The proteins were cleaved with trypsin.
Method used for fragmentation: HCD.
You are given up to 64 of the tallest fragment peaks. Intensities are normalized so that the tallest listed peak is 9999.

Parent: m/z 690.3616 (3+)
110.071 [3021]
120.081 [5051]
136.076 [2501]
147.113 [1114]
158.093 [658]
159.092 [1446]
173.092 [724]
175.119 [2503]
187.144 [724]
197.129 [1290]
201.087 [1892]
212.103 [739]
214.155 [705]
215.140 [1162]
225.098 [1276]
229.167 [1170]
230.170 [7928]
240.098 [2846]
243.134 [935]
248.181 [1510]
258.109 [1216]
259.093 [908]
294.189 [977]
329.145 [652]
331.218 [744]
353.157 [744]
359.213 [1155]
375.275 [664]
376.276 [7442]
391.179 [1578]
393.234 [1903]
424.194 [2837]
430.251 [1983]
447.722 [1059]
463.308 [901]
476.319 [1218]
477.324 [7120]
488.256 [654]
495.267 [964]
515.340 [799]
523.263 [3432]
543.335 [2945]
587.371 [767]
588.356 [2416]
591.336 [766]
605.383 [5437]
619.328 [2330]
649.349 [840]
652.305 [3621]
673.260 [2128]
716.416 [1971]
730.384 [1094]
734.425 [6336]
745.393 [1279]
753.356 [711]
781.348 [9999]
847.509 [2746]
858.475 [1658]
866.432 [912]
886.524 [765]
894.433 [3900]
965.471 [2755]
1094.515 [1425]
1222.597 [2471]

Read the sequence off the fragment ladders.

The precursor is at m/z 690.3616, its charge is 3+, and its neutral mass is 2068.063 Da.

y series read C-terminus first; origin at water plus a proton (19.018):
y1 376.276: +357.258 = K(+229.16)
y2 477.324: +101.048 = T
y3 605.383: +128.059 = Q
y4 734.425: +129.042 = E
y5 847.509: +113.084 = L/I
Gap between the last y ion and the whole peptide (MH+): 1221.56 = a gap of unknown composition

Series: b; read from: N-terminus; start: a proton (1.007):
b2 225.098: +224.091 = a gap that may be H + S (this step gives no order)
b3 353.157: +128.059 = Q
b4 424.194: +71.037 = A
b5 523.263: +99.069 = V
b6 652.305: +129.042 = E
b7 781.348: +129.043 = E
b8 894.433: +113.085 = L/I
b9 965.471: +71.038 = A
b10 1094.515: +129.044 = E

Given the precursor mass, the b ion at 1094.515 and the y ion at 847.509 break bonds that are 128.05 apart: Q

Sequence with mass gaps: (224.091 Da)QAVEELAEQLEQTK[+229.1629]. I and L are not distinguished.

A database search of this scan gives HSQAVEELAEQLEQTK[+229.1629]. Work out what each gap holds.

224.091 Da is HS, whose residues add up to 224.091.
Its calculated mass is 2068.064 Da, and the precursor gives 2068.063.

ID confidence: very strong
Ion assignments:
- imm(H), 110.07
- internal-AE-CO, 173.09
- internal-AE, 201.09
- internal-EL-CO, 215.14
- b2, 225.10
- whole tag, 230.17
- internal-EQ-H2O, 240.10
- internal-EL, 243.13
- internal-EQ, 258.11
- internal-EE, 259.09
- y3-H2O²⁺, 294.19
- internal-AEQ, 329.15
- b3, 353.16
- y1, 376.28
- b7²⁺, 391.18
- b4, 424.19
- b8²⁺, 447.72
- y2, 477.32
- a5, 495.27
- b5, 523.26
- y3-H2O, 587.37
- y3-NH3, 588.36
- y3, 605.38
- b6, 652.31
- y4-H2O, 716.42
- y4, 734.43
- a7, 753.36
- b7, 781.35
- y5, 847.51
- a8, 866.43
- b8, 894.43
- b9, 965.47
- b10, 1094.52